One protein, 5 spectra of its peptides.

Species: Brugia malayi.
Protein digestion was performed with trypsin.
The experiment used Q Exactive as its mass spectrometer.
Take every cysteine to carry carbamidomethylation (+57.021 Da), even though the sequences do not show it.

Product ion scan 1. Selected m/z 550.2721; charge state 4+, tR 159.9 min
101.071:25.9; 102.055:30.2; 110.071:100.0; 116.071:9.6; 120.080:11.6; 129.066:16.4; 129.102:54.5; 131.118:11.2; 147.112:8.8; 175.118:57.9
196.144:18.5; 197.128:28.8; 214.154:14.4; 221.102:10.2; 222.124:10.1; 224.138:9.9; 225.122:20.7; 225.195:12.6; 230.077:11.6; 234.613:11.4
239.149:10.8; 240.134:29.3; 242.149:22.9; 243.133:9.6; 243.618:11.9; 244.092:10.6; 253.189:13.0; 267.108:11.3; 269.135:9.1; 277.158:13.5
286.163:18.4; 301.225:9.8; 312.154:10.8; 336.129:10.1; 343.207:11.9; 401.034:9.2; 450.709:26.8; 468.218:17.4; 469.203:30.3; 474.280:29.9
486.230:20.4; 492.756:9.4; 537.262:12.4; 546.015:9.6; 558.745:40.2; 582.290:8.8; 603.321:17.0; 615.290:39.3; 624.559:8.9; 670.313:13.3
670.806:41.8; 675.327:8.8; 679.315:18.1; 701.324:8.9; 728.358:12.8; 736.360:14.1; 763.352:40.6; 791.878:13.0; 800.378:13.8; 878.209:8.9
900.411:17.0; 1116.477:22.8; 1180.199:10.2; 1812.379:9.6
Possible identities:
- QKNDIELQLSEHCEWLR, probability 99%
Fragment matches: 110.071 Imm-H, 175.118 y1, 670.806 y10-NH3++, 763.352 y5, 558.745 y8++, 615.290 y9++, 469.203 b4-NH3, 102.055 Imm-E, 474.280 y3, 240.134 b2-NH3, 450.709 y6++, 101.071 a1, 242.149 LQ internal, 1116.477 y8, 225.122 IE-H2O internal, 486.230 b4, 679.315 y10++, 468.218 b4-H2O, 900.411 y6, 603.321 y4, 214.154 LQ-CO internal, 800.378 y12++, 670.313 y10-H2O++, 728.358 b6, 343.207 a3, 243.618 b4++, 120.080 b2-H2O++, 230.077 ND internal, 234.613 b4-H2O++, 267.108 EH internal, 239.149 b2-H2O, 546.015 parent-NH3++++, 243.133 IE internal, 582.290 b5-NH3, 675.327 b16+++

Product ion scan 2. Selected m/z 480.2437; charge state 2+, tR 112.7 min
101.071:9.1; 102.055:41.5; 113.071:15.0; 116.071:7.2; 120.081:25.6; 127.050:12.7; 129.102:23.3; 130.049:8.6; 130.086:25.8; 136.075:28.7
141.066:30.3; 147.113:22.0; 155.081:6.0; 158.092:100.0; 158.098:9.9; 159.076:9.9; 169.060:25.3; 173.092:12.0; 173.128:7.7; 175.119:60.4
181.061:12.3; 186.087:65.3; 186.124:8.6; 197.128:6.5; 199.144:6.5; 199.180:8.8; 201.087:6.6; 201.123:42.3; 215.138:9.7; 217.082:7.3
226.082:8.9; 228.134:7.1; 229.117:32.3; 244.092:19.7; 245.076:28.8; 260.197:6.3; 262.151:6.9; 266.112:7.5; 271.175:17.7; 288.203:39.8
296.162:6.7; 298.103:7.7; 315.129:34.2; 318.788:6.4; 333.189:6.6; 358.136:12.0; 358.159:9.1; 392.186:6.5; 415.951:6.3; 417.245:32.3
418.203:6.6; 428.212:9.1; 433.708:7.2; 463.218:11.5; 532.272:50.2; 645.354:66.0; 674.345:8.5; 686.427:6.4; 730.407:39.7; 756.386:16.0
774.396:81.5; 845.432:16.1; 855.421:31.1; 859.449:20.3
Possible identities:
- NAEIDELR, probability 99%
Fragment matches: 158.092 a2, 774.396 y6, 645.354 y5, 186.087 b2, 175.119 y1, 532.272 y4, 201.123 ID-CO internal, 102.055 Imm-E, 288.203 y2, 315.129 b3, 229.117 ID internal, 417.245 y3, 245.076 DE internal, 169.060 b2-NH3, 271.175 y2-NH3, 845.432 y7, 756.386 y6-H2O, 173.092 AE-CO internal, 358.159 EID internal, 428.212 b4, 298.103 b3-NH3, 217.082 DE-CO internal, 201.087 AE internal

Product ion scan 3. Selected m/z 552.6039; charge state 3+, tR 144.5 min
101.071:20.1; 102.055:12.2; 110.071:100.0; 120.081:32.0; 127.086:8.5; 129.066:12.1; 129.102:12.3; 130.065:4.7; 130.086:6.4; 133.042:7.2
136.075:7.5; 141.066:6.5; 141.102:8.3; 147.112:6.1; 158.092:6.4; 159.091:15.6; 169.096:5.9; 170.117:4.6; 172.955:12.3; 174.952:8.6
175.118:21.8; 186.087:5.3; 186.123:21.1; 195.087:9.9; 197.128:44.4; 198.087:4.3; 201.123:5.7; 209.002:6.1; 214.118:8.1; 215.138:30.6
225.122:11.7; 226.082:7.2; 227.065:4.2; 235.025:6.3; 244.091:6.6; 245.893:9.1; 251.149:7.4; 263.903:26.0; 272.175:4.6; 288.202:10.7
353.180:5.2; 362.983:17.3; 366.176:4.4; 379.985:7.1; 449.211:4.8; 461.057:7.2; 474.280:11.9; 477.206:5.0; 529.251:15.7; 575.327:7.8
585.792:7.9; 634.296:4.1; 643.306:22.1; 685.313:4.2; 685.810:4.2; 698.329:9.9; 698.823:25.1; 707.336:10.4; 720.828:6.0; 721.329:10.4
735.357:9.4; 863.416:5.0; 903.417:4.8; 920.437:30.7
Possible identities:
- ELQDLHGQCTWLR, probability 99%
Fragment matches: 110.071 Imm-H, 920.437 y7, 215.138 a2, 698.823 y11-NH3++, 643.306 y10++, 175.118 y1, 101.071 Imm-Q, 529.251 y8++, 159.091 Imm-W, 102.055 a1, 474.280 y3, 225.122 b2-H2O, 288.202 y2, 707.336 y11++, 698.329 y11-H2O++, 195.087 HG internal, 735.357 y5, 585.792 y9++, 575.327 y4, 251.149 LH internal, 133.042 Imm-C(cam), 244.091 QD internal, 158.092 y1-NH3, 186.087 GQ internal, 353.180 b3-H2O, 863.416 y6, 366.176 DLH internal, 634.296 y10-H2O++

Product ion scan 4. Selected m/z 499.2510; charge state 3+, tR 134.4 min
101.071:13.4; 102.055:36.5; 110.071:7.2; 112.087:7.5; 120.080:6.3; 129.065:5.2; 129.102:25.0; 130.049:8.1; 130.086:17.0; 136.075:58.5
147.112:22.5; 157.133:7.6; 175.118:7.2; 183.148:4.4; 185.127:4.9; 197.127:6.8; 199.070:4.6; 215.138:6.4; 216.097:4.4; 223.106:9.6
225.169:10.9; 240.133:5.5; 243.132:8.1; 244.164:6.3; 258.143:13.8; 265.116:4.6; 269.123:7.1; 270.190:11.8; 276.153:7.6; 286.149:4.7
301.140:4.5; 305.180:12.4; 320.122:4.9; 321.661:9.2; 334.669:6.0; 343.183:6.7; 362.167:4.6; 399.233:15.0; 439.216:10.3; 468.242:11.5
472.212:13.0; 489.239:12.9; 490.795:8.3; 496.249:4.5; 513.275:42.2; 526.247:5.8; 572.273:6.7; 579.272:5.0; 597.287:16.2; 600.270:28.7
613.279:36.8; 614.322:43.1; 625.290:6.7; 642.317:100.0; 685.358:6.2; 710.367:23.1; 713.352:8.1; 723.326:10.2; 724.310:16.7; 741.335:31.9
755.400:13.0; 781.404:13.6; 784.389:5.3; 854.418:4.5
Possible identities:
- RLENELQSSYEK, probability 99%
Fragment matches: 642.317 b5, 136.075 Imm-Y, 614.322 a5, 513.275 b4, 613.279 y5, 102.055 Imm-E, 741.335 y6, 129.102 y1-H2O, 147.112 y1, 130.086 y1-NH3, 724.310 y6-NH3, 399.233 b3, 258.143 y2-H2O, 101.071 Imm-Q, 755.400 b6, 270.190 b2, 439.216 y3, 723.326 y6-H2O, 321.661 b5++, 243.132 LE internal, 276.153 y2, 112.087 Imm-R-NH3, 625.290 b5-NH3, 215.138 LE-CO internal, 526.247 y4, 362.167 y6-H2O++, 854.418 y7, 496.249 b4-NH3, 216.097 QS internal

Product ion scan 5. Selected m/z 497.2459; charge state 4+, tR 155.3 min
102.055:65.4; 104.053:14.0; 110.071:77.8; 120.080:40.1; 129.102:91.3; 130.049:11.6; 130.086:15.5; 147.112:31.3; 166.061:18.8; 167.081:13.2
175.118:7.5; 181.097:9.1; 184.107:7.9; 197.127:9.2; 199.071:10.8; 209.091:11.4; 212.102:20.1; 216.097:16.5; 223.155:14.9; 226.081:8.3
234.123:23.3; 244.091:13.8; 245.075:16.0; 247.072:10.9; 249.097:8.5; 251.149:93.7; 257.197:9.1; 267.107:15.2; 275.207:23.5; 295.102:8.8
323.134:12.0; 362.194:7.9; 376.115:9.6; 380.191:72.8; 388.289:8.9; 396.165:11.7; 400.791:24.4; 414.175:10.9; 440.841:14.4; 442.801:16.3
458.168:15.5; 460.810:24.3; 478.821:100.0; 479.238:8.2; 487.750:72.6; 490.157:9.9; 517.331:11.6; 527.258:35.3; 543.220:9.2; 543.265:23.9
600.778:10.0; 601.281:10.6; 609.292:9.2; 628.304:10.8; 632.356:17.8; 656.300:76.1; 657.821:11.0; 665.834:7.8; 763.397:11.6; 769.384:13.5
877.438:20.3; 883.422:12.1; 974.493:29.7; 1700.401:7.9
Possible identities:
- LHEFELNEPNMDELKK, probability 99%
Fragment matches: 251.149 b2, 129.102 y1-H2O, 110.071 Imm-H, 656.300 b5, 380.191 b3, 487.750 y8++, 102.055 Imm-E, 120.080 Imm-F, 527.258 b4, 147.112 y1, 974.493 y8, 543.265 y9-H2O++, 275.207 y2, 877.438 y7, 212.102 PN internal, 632.356 y5, 216.097 NE-CO internal, 245.075 DE internal, 458.168 PNMD internal, 130.086 y1-NH3, 267.107 HE internal, 223.155 a2, 104.053 Imm-M, 244.091 NE internal, 769.384 b6, 883.422 b7, 396.165 HEF-H2O internal, 517.331 y4, 763.397 y6, 247.072 MD internal, 414.175 HEF internal, 628.304 a5, 601.281 y10-NH3++ iso1, 600.778 y10-NH3++, 490.157 NMDE internal, 376.115 MDE internal, 543.220 HEFE internal, 609.292 y10++, 257.197 y2-H2O, 388.289 y3, 249.097 HE-H2O internal, 226.081 NE-H2O internal, 479.238 y8-NH3++, 184.107 PN-CO internal, 665.834 y11++

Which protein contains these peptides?
TAR DNA-binding protein 43 N-terminal domain-containing protein (Bm9363, A0A4E9F1C6).